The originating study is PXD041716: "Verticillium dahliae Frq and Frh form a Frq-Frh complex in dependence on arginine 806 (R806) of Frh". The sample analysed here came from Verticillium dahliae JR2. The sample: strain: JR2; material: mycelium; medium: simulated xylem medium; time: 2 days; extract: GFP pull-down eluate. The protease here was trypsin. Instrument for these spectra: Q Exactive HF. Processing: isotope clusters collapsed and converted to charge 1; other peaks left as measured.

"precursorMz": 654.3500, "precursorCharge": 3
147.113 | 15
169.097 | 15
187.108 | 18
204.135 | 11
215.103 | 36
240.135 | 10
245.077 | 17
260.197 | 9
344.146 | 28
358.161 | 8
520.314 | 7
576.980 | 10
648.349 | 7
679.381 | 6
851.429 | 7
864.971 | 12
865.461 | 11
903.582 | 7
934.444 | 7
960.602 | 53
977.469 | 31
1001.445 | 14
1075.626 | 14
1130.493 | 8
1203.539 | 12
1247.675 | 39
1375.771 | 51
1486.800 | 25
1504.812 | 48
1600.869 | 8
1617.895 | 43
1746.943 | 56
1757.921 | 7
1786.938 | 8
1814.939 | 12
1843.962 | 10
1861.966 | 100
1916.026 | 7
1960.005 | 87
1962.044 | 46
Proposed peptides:
1. VDELEKGDDVK[Carbamidomethyl]RPYIK [70%]
2. anything else [30%]
Fragment annotation:
* 1861.966 = y15+
* 1746.943 = y14+
* 960.602 = y7+
* 1375.771 = y11+
* 1504.812 = y12+
* 1617.895 = y13+
* 1247.675 = y10+
* 215.103 = b2+
* 344.146 = b3+
* 1486.800 = y12-H2O+
* 187.108 = a2+
* 245.077 = internal DE
* 147.113 = y1+
* 1001.445 = b9+
* 1075.626 = y8+
* 864.971 = y14-H2O++
* 1814.939 = b15+
* 865.461 = y14-NH3++
* 1843.962 = y15-H2O+
* 260.197 = y2+
* 1786.938 = a15+
* 358.161 = internal DEL
* 1600.869 = y13-NH3+
* 648.349 = precursor-H2O+++
* 520.314 = y4+
* 851.429 = b14++
* 679.381 = y11-H2O++